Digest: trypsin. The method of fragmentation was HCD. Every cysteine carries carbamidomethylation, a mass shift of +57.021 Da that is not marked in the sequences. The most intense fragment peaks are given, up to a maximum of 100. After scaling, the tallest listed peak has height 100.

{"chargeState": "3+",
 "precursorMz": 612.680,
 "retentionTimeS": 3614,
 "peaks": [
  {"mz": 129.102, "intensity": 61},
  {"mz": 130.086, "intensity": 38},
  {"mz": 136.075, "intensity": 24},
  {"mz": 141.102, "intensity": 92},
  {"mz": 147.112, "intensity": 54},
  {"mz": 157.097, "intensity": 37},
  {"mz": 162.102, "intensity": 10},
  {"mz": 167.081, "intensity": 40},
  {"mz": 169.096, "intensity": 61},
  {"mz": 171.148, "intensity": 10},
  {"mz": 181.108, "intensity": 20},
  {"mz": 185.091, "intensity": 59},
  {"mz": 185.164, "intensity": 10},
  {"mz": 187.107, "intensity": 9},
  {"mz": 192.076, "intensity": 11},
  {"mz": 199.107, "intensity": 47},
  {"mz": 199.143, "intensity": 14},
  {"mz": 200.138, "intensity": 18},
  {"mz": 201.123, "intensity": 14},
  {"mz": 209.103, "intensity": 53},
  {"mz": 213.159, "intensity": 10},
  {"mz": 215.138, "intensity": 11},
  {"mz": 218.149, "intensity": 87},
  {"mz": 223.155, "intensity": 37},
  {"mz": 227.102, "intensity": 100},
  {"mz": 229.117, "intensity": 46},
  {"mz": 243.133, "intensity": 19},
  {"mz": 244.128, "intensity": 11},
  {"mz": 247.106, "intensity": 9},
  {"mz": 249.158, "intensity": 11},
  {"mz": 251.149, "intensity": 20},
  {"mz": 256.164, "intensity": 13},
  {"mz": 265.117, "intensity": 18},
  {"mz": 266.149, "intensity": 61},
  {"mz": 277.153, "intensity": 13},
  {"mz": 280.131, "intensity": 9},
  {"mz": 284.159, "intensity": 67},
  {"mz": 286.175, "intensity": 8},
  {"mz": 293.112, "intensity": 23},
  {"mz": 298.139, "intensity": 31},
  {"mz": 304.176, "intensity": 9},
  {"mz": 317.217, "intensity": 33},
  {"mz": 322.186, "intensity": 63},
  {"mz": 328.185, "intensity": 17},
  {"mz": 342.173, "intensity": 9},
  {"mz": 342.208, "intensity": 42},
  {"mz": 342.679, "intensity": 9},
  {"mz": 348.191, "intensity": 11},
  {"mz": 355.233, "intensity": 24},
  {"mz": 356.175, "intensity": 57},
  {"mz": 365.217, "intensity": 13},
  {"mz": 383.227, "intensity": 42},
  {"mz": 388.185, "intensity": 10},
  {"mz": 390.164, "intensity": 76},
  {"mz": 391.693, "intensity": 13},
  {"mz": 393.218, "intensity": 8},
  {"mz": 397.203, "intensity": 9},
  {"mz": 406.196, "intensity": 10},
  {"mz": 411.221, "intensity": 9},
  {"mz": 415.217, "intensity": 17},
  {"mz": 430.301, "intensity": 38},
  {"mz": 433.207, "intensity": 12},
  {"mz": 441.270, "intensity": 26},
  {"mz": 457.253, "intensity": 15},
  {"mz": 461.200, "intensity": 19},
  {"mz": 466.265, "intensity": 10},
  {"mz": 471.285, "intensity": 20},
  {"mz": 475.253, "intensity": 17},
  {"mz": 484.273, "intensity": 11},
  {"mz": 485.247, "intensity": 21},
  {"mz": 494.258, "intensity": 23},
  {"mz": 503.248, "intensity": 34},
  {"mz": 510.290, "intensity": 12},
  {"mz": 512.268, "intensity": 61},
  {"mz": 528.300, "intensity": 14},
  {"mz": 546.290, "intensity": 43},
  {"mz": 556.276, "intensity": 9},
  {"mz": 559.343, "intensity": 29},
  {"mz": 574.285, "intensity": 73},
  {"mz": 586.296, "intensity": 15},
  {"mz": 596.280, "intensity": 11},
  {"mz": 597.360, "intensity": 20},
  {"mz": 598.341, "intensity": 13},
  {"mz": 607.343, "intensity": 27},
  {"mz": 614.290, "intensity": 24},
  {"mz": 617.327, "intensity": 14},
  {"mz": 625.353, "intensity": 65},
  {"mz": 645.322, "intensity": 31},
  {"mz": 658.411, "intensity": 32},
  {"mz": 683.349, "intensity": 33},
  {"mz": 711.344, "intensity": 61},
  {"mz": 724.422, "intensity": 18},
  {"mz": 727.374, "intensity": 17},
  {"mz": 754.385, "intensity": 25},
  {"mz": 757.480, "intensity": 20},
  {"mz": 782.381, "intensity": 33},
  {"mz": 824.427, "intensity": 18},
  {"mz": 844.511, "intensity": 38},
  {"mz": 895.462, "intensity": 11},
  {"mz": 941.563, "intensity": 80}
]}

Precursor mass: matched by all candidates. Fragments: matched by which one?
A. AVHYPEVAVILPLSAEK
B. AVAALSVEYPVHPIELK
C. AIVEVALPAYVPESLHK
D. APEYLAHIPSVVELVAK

It's D: APEYLAHIPSVVELVAK.

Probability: 99%
Labelled peaks: 141.102 (a2), 218.149 (y2), 941.563 (y9), 390.164 (internal PEY), 574.285 (b5), 284.159 (internal PSV), 625.353 (internal PSVVEL), 322.186 (internal LAH), 512.268 (internal PSVVE), 129.102 (y1-H2O), 266.149 (internal PSV-H2O), 169.096 (b2), 711.344 (internal PEYLAH), 147.112 (y1), 546.290 (a5), 383.227 (internal PSVV), 130.086 (y1-NH3), 430.301 (y4), 844.511 (y8), 503.248 (internal PEYL), 317.217 (y3), 782.381 (b7), 658.411 (y6), 298.139 (b3), 645.322 (b6), 559.343 (y5), 441.270 (internal VVEL), 754.385 (a7), 136.075 (Imm-Y), 485.247 (internal YLAH), 757.480 (y7), 471.285 (y9^2+), 461.200 (b4), 200.138 (y2-H2O), 328.185 (internal VVE), 415.217 (internal SVVE), 201.123 (y2-NH3), 617.327 (a6), 391.693 (b7^2+), 433.207 (a4), 895.462 (b8), 348.191 (internal YLA), 388.185 (internal EYL-H2O), 406.196 (internal EYL), 556.276 (b5-H2O), 280.131 (b3-H2O), 286.175 (internal SVV)